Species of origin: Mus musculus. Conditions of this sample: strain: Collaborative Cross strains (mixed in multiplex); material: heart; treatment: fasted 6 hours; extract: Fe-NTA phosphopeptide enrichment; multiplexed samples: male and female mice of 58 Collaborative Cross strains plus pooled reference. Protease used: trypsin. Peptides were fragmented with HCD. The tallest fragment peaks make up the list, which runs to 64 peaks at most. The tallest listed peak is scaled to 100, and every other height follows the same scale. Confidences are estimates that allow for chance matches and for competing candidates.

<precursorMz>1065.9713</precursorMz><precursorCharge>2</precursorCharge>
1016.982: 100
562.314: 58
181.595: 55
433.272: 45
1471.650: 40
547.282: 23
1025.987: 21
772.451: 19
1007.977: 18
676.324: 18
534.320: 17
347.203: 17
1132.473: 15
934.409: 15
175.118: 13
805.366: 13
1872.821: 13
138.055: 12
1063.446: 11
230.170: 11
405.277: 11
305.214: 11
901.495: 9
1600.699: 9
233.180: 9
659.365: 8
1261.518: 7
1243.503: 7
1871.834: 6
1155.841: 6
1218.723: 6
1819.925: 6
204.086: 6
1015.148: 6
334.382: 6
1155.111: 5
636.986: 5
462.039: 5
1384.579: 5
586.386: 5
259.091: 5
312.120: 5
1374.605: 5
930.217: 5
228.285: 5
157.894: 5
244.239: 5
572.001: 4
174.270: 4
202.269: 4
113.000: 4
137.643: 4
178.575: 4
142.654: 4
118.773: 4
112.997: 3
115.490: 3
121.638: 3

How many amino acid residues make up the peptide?
Number of residues: 15.

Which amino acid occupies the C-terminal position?
Arginine (R).

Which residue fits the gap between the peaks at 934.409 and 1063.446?
The spacing of 129.037 matches glutamate (E), whose residue mass is 129.043.

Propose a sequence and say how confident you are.
(tmtpro)-QEPIES(ph)EEEEAEATR (near certain)

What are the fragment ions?
* 175.12 = y1
* 259.09 = internal-EE
* 305.21 = tag ion
* 347.20 = y3
* 405.28 = a1
* 433.27 = b1
* 534.32 = a2
* 547.28 = y5
* 562.31 = b2
* 659.37 = b3
* 676.32 = y6
* 772.45 = b4
* 805.37 = y7
* 901.50 = b5
* 934.41 = y8
* 1016.98 = precursor-H3PO4++
* 1063.45 = y9
* 1132.47 = y10-H3PO4
* 1261.52 = y11-H3PO4
* 1374.61 = y12-H3PO4
* 1471.65 = y13-H3PO4
* 1600.70 = y14-H3PO4

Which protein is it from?
Histone deacetylase 4 (Hdac4, Q6NZM9), residues 557 to 571.

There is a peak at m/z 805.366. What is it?
Identity of m/z 805.366: y7 - the last 7 residues (EEAEATR), charge 1+.